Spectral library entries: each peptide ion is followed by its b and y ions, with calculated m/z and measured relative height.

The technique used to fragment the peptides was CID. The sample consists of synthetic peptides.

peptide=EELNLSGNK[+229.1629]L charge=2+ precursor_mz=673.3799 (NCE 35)
BEGIN PEAKS
> 259.09, 2 b2
> 372.18, 5 b3
> 374.23, 1 y5 2+
> 430.77, 3 y6 2+
> 486.22, 7 b4
> 487.80, 12 y7 2+
> 489.36, 16 y2
> 544.34, 24 y8 2+
> 599.30, 71 b5
> 603.40, 9 y3
> 607.83, 100 b9 2+
> 608.86, 41 y9 2+
> 660.42, 31 y4
> 686.34, 3 b6
> 747.46, 61 y5
> 857.40, 4 b8
> 860.54, 15 y6
> 974.58, 9 y7
> 1087.67, 5 y8
END PEAKS

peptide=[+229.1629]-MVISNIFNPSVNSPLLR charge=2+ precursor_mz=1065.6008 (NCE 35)
BEGIN PEAKS
> 361.21, 20 b1
> 460.28, 37 b2
> 498.34, 7 y4
> 573.36, 31 b3
> 585.37, 7 y5
> 622.34, 2 y11 2+
> 660.40, 15 b4
> 678.89, 1 y12 2+
> 699.41, 15 y6
> 774.44, 34 b5
> 779.42, 1 y14 2+
> 798.48, 7 y7
> 835.96, 2 y15 2+
> 885.52, 7 y8
> 887.52, 48 b6
> 982.57, 100 y9
> 1034.59, 39 b7
> 1096.61, 33 y10
> 1148.63, 69 b8
> 1243.68, 69 y11
> 1245.69, 5 b9
> 1332.72, 6 b10
> 1356.76, 22 y12
> 1431.79, 9 b11
> 1470.81, 21 y13
> 1545.83, 6 b12
> 1557.84, 53 y14
> 1632.86, 7 b13
> 1670.92, 29 y15
> 1769.99, 19 y16
> 1843.00, 2 b15
> 1956.08, 6 b16
END PEAKS

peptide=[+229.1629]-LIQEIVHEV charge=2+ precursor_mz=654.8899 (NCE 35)
BEGIN PEAKS
> 343.25, 3 b1
> 384.19, 23 y3
> 456.34, 3 b2
> 483.26, 6 y4
> 483.77, 1 y8 2+
> 531.83, 81 b7 2+
> 584.40, 4 b3
> 596.34, 100 y5
> 713.44, 19 b4
> 826.52, 35 b5
> 925.59, 89 b6
> 966.53, 2 y8
> 1062.65, 3 b7
END PEAKS